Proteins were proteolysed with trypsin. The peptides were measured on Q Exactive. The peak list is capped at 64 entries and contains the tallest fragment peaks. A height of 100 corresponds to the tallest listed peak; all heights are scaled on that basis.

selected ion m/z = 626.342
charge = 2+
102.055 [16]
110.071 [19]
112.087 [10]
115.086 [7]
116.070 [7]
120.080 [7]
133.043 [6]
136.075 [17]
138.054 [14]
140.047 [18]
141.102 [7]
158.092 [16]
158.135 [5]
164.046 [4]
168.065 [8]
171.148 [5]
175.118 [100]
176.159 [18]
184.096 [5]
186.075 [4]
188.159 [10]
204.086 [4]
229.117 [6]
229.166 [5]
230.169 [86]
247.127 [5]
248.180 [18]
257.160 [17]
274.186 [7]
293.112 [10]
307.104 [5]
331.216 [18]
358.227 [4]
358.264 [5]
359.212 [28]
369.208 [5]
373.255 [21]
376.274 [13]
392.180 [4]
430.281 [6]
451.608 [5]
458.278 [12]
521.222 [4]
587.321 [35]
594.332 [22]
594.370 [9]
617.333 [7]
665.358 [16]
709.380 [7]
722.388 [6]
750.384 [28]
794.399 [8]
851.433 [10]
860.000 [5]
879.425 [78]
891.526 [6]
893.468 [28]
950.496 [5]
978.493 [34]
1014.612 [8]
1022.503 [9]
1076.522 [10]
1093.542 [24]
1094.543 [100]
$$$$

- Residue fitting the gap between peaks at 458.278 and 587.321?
  Measured gap 129.043 versus residue mass 129.043: a match to glutamate (E).

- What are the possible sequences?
  1. [TMT6plex]-EVEYEVVR 99%

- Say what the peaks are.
  175.118 [y1]; 274.186 [y2]; 373.255 [y3]; 665.358 [y5]; 794.399 [y6]; 893.468 [y7]; 359.212 [b1]; 458.278 [b2]; 587.321 [b3]; 750.384 [b4]; 879.425 [b5]; 978.493 [b6]; 158.092 [y1-NH3]; 257.160 [y2-NH3]; 331.216 [a1]; 430.281 [a2]; 722.388 [a4]; 851.433 [a5]; 950.496 [a6]; 617.333 [p-H2O²⁺]; 229.117 [VE internal]; 293.112 [EY internal]; 392.180 [VEY internal]; 521.222 [VEYE internal]; 102.055 [Imm-E]; 112.087 [Imm-R-NH3]; 136.075 [Imm-Y]; 230.169 [cleaved tag]

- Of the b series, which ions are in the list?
  b1, b2, b3, b4, b5 and b6.